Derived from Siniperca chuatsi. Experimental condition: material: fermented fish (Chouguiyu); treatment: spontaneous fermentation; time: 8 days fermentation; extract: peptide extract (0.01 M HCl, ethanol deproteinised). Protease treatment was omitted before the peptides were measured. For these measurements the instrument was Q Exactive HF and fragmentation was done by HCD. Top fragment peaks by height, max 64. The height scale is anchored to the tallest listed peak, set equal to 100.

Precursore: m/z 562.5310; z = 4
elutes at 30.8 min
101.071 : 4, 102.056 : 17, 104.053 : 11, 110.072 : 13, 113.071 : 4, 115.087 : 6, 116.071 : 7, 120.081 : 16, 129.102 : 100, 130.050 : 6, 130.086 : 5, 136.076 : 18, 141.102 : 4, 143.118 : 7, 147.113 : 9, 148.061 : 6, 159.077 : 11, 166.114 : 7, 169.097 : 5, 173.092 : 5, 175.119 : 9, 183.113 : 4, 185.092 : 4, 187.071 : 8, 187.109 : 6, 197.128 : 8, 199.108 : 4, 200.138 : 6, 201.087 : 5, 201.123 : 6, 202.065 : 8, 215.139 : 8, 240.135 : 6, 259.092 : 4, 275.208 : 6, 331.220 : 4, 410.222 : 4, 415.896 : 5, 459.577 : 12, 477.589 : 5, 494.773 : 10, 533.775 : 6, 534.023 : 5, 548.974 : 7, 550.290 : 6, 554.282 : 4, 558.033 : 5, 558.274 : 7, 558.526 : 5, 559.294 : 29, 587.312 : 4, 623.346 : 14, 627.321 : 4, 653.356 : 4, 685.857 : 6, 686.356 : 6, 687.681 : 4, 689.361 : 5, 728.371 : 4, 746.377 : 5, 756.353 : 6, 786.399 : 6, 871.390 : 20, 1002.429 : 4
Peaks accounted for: y1 = 175.12, y2 = 331.22, y2²⁺ = 166.11, y8²⁺ = 494.77, y9²⁺ = 559.29, y10²⁺ = 623.35, y10³⁺ = 415.90, y11³⁺ = 459.58, y12²⁺ = 746.38, y17³⁺ = 687.68, y18⁴⁺ = 533.78, b2 = 187.07, b6 = 627.32, b8 = 871.39, b9 = 1002.43, y9-H2O²⁺ = 550.29, a2 = 159.08, prec-NH3⁴⁺ = 558.27, Q immonium = 101.07, E immonium = 102.06, M immonium = 104.05, y18⁴⁺ M+1 = 534.02, prec-NH3⁴⁺ M+1 = 558.53
Likeliest peptide: DAVRGQEDMKEQVAMVERR
Reliability: 0.99
Calculated monoisotopic mass: 2246.0896 Da
Precursor mass error: +2.4 ppm
Intensity explained: 37%
Cleavages seen: 10 of 18
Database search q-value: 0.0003
Precursor neutral mass: 2246.095 Da
Order taken from the database: V3-Q6, Q12-E17